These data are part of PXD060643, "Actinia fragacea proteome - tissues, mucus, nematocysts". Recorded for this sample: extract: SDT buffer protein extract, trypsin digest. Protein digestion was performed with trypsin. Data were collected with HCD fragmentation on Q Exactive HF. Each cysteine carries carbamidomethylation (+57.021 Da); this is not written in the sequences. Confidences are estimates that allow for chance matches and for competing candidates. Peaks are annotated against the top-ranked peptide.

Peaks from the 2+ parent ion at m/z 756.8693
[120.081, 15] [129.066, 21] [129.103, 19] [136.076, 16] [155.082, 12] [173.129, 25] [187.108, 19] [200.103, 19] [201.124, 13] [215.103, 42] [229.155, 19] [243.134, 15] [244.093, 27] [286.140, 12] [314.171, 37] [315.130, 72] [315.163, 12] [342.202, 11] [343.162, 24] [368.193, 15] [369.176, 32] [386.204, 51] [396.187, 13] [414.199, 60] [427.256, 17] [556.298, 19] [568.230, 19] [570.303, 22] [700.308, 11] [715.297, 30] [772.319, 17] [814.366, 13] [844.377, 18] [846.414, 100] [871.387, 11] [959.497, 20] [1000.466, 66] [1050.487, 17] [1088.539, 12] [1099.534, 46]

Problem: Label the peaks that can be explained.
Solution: 120.081 (immonium F); 129.066 (b2+); 200.103 (b3+); 229.155 (y2+); 244.093 (internal GAD); 286.140 (internal ADV); 314.171 (internal DVV); 315.130 (b4+); 343.162 (internal GADV); 386.204 (a5+); 396.187 (b5-H2O+); 414.199 (b5+); 570.303 (y5+); 844.377 (y7+); 1000.466 (y9+); 1099.534 (y10+)

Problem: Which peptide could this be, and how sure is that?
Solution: AGADVVGVNCHFGPI (prob. 0.99)

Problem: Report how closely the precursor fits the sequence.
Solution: The m/z calculates to 756.8668, so the error is +3.3 ppm.

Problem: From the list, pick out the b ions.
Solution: b2, b3, b4 and b5.

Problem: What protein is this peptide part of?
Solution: Betaine--homocysteine S-methyltransferase 1-like (LOC116294619, A0A6P8HSE7, Actinia tenebrosa), residues 202 to 216.

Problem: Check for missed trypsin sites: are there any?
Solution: None were missed.